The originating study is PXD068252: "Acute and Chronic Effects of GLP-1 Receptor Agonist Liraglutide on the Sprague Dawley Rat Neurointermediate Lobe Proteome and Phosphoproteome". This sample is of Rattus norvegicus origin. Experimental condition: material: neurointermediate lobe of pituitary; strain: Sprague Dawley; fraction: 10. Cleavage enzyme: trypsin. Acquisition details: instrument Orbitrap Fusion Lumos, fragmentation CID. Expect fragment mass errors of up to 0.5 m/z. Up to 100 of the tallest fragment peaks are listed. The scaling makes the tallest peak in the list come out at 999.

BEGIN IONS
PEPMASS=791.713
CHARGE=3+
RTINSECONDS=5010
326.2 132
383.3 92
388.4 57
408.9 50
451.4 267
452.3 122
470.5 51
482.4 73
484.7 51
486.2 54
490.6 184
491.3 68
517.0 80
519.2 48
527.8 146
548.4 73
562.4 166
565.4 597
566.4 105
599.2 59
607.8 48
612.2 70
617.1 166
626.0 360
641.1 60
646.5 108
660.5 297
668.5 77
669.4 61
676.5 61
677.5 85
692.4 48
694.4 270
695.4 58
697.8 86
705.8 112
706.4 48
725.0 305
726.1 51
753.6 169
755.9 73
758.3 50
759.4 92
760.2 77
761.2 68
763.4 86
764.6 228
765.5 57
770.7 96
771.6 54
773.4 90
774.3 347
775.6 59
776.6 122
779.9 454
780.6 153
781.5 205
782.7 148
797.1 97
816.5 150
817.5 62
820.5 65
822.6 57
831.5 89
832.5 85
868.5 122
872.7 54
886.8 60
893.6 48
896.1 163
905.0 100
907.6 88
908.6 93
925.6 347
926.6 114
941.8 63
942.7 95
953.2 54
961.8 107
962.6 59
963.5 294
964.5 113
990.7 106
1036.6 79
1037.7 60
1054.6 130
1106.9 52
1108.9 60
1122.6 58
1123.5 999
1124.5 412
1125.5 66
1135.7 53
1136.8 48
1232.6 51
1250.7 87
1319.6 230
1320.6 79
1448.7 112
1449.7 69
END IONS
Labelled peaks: y1 (451.4) | y2 (565.4) | y3 (694.4) | y4 (781.5) | y5 (868.5) | y6 (925.6) | y7 (1054.6) | y7^2+ (527.8) | y9 (1250.7) | y9^2+ (626.0) | y10^2+ (705.8) | y11^2+ (779.9) | b4 (816.5) | b5 (963.5) | b6 (1123.5) | b8 (1319.6) | b8^2+ (660.5) | b9 (1448.7) | b9^2+ (725.0) | b10^2+ (753.6) | b11^2+ (797.1) | b13^2+ (905.0) | y2-NH3 (548.4) | y3-H2O (676.5) | y6-H2O (907.6) | y6-NH3 (908.6) | y7-H2O (1036.6) | b12-H2O^2+ (831.5) | b13-H2O^2+ (896.1) | y14^2+ or b14^2+ (961.8) | y2 M+1 (566.4) | y3 M+1 (695.4) | b4 M+1 (817.5) | y6 M+1 (926.6) | b5 M+1 (964.5) | y7-H2O M+1 (1037.7) | b6 M+1 (1124.5) | b8 M+1 (1320.6) | b9 M+1 (1449.7)
Sequence: [TMTpro]-FC[Carbamidomethyl]GM[Oxidation]FC[Carbamidomethyl]PVEGSSENK[TMTpro] (99%)
Molecular formula: C89[13C]14H159N21[15N]4O32S3
Monoisotopic mass: 2372.1096 Da
Share of listed intensity explained: 60%
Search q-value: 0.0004
Source protein: Dihydropyrimidinase-related protein 2 (Dpysl2, A0A8I6ANE0)
Position in protein: 34-48
Stretches of unproven order: F1-M4, P7-V8